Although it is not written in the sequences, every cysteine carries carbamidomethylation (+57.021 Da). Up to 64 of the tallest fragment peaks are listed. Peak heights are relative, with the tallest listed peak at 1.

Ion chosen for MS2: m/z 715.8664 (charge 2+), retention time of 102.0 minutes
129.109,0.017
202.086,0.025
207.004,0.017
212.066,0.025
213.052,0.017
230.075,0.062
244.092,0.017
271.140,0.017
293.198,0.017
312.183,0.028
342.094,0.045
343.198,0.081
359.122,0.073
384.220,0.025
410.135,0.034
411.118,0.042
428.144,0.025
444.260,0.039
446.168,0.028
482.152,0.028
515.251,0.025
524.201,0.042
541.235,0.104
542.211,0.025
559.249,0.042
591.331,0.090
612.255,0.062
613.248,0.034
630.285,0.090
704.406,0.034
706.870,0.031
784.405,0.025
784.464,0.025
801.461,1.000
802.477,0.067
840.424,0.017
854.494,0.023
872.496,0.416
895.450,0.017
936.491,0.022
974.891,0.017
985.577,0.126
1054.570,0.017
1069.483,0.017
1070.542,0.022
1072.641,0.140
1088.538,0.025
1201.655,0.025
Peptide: DNESLAPIFTPAR (prob. 0.99)
Modifications: none
Theoretical neutral mass: 1429.7201 Da
Error: -1.3 ppm
Explained intensity: 75%
Bonds covered: 9 of 12
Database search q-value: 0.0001
Measured neutral mass: 1429.718 Da
Order not fixed by the main ion series: D1-N2, P11-R13
Peak assignments: 202.086 -> a2, 212.066 -> b2-H2O, 213.052 -> b2-NH3, 230.075 -> b2, 244.092 -> internal-NE, 342.094 -> b3-NH3, 359.122 -> b3, 428.144 -> b4-H2O, 444.260 -> y4, 541.235 -> b5-H2O, 542.211 -> b5-NH3, 591.331 -> y5, 612.255 -> b6-H2O, 613.248 -> b6-NH3, 630.285 -> b6, 704.406 -> y6, 706.870 -> parent-H2O++, 801.461 -> y7, 840.424 -> b8, 854.494 -> y8-H2O, 872.496 -> y8, 985.577 -> y9, 1088.538 -> b10, 1201.655 -> y11

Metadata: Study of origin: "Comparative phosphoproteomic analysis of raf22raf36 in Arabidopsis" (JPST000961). The sample was sourced from Arabidopsis thaliana. Proteins were cut into peptides with trypsin. These spectra were measured on TripleTOF 5600.